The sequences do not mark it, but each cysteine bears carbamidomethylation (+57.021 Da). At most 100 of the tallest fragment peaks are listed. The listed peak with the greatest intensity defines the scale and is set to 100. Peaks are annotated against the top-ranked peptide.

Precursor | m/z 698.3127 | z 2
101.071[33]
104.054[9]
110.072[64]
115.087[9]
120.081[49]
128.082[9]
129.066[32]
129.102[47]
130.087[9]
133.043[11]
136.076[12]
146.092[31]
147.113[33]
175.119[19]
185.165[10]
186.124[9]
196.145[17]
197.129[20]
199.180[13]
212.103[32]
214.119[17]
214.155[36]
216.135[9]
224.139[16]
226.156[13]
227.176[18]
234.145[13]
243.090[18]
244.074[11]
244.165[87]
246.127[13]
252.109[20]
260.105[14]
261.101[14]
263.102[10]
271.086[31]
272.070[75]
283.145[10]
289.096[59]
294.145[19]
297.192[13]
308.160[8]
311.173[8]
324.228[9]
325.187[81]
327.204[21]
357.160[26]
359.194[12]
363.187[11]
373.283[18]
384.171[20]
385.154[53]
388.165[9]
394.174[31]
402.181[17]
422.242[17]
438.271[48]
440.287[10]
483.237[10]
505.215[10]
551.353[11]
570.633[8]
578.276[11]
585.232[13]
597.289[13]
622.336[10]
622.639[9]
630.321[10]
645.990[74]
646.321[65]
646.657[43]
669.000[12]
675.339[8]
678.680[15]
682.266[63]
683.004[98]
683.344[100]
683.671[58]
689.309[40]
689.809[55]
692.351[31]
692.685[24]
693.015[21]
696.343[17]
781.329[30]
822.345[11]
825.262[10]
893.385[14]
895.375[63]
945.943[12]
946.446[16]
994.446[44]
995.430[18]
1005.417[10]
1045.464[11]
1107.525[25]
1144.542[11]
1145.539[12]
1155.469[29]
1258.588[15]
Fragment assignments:
* 147.113 = y1
* 234.145 = y2
* 394.174 = y3
* 682.266 = y5
* 781.329 = y6
* 895.375 = y7
* 994.446 = y8
* 1107.525 = y9
* 289.096 = b2
* 402.181 = b3
* 129.102 = y1-18
* 130.087 = y1-17
* 216.135 = y2-18
* 505.215 = y4-17
* 271.086 = b2-18
* 272.070 = b2-17
* 384.171 = b3-18
* 385.154 = b3-17
* 483.237 = b4-18
* 597.289 = b5-18
* 696.343 = b6-18
* 101.071 = a1
* 261.101 = a2
* 689.309 = parent-18(2+)
* 689.809 = parent-17(2+)
* 327.204 = internal-IVN
* 388.165 = internal-VCQ
* 133.043 = imm. C(cam)
Peptide: QCIVNVCQCSK
Reliability: confident
Elemental formula: C54H94N18O19S3
Theoretical neutral mass: 1394.6105 Da
Precursor mass error: +0.3 ppm
Share of listed intensity explained: 34%
Backbone bonds with an ion: 8 of 10
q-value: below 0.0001
Precursor neutral mass: 1394.611 Da
Order not fixed by the main ion series: Q1-C2, C7-Q8

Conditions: Protease: trypsin. Fragmentation technique: HCD.